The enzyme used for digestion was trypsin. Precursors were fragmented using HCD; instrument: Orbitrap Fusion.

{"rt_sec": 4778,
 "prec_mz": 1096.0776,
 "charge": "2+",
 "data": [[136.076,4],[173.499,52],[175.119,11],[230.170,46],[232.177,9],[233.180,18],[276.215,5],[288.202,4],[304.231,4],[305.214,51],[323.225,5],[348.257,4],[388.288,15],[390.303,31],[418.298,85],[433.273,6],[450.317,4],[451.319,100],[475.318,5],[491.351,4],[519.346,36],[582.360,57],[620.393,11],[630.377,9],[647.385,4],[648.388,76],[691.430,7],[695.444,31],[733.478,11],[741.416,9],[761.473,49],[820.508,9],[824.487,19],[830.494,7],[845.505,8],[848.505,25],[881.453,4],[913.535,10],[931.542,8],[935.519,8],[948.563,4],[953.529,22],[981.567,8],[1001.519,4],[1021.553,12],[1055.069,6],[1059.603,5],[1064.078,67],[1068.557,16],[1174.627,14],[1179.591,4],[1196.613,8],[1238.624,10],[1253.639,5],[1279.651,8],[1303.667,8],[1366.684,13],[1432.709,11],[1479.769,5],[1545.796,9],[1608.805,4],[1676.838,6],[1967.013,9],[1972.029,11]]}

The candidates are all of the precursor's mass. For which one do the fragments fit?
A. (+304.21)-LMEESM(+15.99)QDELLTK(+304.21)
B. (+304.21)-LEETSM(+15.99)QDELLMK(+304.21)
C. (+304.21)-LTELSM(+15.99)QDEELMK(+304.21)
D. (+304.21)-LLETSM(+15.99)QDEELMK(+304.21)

The answer is C.

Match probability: 99%
Annotated peaks: 451.319 (y1); 418.298 (b1); 648.388 (b3); 1064.078 (precursor-CH4SO 2+); 582.360 (y2); 305.214 (tag ion); 761.473 (b4); 519.346 (b2); 695.444 (y3); 390.303 (a1); 848.505 (b5); 953.529 (y5); 824.487 (y4); 1068.557 (y6); 1174.627 (b8-CH4SO); 1366.684 (y9-CH4SO); 620.393 (a3); 733.478 (a4); 1432.709 (b10-CH4SO); 1238.624 (b8); 1545.796 (b11-CH4SO); 630.377 (b3-H2O); 820.508 (a5); 1303.667 (b9-CH4SO); 931.542 (b6-CH4SO); 1196.613 (y7); 935.519 (y5-H2O); 1279.651 (y8-CH4SO); 830.494 (b5-H2O); 1676.838 (b12-CH4SO); 1059.603 (b7-CH4SO); 1479.769 (y10-CH4SO); 491.351 (a2); 1179.591 (y7-NH3); 1608.805 (y11-CH4SO)